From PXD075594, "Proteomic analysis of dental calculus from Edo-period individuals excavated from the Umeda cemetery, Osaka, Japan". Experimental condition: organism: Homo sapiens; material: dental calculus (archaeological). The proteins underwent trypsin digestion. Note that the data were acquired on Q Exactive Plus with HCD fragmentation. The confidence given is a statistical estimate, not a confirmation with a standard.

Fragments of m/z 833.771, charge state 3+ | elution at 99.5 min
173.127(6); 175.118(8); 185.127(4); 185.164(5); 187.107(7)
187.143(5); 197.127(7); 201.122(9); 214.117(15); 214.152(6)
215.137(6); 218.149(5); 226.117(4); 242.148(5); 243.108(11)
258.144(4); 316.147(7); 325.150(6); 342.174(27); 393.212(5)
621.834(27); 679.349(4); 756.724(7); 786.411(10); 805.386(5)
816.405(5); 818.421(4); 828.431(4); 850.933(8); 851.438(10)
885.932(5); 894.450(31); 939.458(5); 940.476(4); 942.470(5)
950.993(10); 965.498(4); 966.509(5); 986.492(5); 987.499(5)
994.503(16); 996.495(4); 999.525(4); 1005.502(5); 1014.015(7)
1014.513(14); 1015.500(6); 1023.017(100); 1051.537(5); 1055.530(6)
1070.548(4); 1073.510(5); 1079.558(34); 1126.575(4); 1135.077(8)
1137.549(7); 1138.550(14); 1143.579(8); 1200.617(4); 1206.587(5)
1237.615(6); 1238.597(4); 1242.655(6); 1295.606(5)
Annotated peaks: y19(2+) 1023.017, y20(2+) 1079.558, y16(2+) 894.450, b3 342.174, y11(2+) 621.834, y18(2+) 994.503, b2 214.117, y19-NH3(2+) 1014.513, NQ internal 243.108, y17(2+) 950.993, y14(2+) 786.411, y15(2+) M+1 851.438, SL internal 201.122, y21-NH3(2+) 1135.077, y21(2+) 1143.579, y15(2+) 850.933, y1 175.118, y19-H2O(2+) 1014.015, TI-H2O internal 197.127, SL-CO internal 173.127, TI internal 215.137, y11 1242.655, QI-CO internal 214.152, b3-NH3 325.150, y9-NH3 1055.530, TI-CO internal 187.143, y17-NH3(2+) 942.470, QI internal 242.148, y16-NH3(2+) 885.932, LA internal 185.127, y12(2+) 679.349, y20-H2O(2+) 1070.548, IGS internal 258.144, y22(2+) 1200.617
Possible sequences:
1) VNQIGSLSETIDAVELAHRAGYR (near certain, 99%)
Mods: none
Calculated monoisotopic mass: 2498.2877 Da
Intensity explained: 73%
Bond coverage: 12 of 22
Precursor neutral mass: 2498.291 Da
Order not shown by the fragments: T10-I11, A13-Y22